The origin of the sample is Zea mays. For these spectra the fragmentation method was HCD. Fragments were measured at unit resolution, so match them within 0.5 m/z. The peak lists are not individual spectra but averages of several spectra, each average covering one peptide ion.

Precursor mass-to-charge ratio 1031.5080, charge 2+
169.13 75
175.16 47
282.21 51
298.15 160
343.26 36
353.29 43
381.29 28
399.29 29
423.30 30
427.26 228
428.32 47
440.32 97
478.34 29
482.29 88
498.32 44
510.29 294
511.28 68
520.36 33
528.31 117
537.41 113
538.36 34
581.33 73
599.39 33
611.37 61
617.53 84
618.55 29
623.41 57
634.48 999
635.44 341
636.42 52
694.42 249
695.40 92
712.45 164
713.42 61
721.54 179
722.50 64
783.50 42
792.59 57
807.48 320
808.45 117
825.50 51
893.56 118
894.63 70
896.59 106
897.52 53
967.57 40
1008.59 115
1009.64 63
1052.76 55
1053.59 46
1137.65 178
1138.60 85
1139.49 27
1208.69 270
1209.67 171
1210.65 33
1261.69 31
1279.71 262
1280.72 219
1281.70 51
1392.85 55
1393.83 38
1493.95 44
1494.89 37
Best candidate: AAPAEETLAAEDTASPPPPAR, probability 99%
Calculated monoisotopic mass: 2061.0015 Da
Explained intensity: 54%
Order taken from the database: A1-E6, P19-A20
Fragment ions: y1 175.16, y3 343.26, y5 537.41, y6 634.48, y7 721.54, y8 792.59, y9 893.56, y10 1008.59, y11 1137.65, y12 1208.69, y13 1279.71, y14 1392.85, y15 1493.95, b8 783.50, y5-NH3 520.36, y13-H2O 1261.69, b5 or y4 440.32, y5 iso1 538.36, y6 iso1 635.44, y7 iso1 722.50, y9 iso1 894.63, y10 iso1 1009.64, y11 iso1 1138.60, y12 iso1 1209.67, y13 iso1 1280.72, y14 iso1 1393.83, y15 iso1 1494.89